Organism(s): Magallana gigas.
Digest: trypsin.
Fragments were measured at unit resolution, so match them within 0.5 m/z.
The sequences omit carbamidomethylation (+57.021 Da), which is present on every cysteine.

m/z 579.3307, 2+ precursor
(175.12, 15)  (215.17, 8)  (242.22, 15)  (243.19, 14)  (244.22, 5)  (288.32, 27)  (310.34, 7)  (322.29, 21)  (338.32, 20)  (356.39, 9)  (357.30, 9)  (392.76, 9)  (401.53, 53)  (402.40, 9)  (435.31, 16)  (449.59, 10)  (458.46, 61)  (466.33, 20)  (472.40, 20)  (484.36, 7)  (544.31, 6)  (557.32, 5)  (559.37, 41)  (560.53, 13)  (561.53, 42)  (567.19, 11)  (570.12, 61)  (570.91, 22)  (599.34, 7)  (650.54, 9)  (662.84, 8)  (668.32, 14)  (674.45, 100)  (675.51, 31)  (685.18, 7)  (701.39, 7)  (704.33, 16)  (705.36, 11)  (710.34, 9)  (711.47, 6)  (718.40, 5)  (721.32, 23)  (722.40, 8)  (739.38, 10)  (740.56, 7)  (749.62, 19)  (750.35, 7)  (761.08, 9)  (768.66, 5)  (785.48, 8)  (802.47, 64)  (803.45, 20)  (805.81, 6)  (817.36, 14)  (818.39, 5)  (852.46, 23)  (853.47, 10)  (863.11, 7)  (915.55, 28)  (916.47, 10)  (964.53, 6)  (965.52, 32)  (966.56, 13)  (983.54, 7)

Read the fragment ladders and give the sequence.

The precursor at m/z 579.3307, charge 2+, has a neutral mass of 1156.647 Da.

From a start of water plus a proton (19.018), the y ions read from the C-terminal end:
y1 175.12: +156.10 = R
y2 288.32: +113.20 = L/I
y4 472.40: +184.08 = tentatively A + L/I, or P + S, order unknown
y5 559.37: +86.97 = S
y6 674.45: +115.08 = D
y7 802.47: +128.02 = K/Q
y8 915.55: +113.08 = L/I
Remainder from the last y ion to MH+: 242.10 = tentatively E + L/I, or K/Q + N, order unknown

In the b series, reading runs from the N-terminus and begins at a proton (1.007):
b2 243.19: +242.18 = tentatively E + L/I, or K/Q + N, order unknown
b3 356.39: +113.20 = L/I
b4 484.36: +127.97 = K/Q
b5 599.34: +114.98 = D
b 983.54: +384.20 = a gap (residues unknown)
Last b ion to whole peptide (MH+, less water): 156.10 = R

The steps fix [gap 242.18]L(K/Q)DS[gap 184.08]LR, where a mass stands for residues that they leave open. L = Leu or Ile.

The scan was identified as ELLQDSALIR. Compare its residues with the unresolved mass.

242.18: EL, 242.127 by calculation
184.08: AL, 184.121 by calculation
Whole peptide: calculated 1156.645 Da, measured 1156.647.

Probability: 0.99
Peaks accounted for: 175.12: y1 +R, 288.32: y2 +I, 472.40: y4 +AL, 559.37: y5 +S, 674.45: y6 +D, 802.47: y7 +Q, 915.55: y8 +L, 458.46: y8 2+, 243.19: b2 +EL, 356.39: b3 +L, 484.36: b4 +Q, 599.34: b5 +D, 983.54: b9, 785.48: y7-NH3, 466.33: b4-H2O, 668.32: b6-H2O, 739.38: b7-H2O, 852.46: b8-H2O, 965.52: b9-H2O, 215.17: a2, 401.53: y7 2+ or y3, 570.12: p-H2O 2+, 560.53: y5 M+1, 675.51: y6 M+1, 803.45: y7 M+1, 916.47: y8 M+1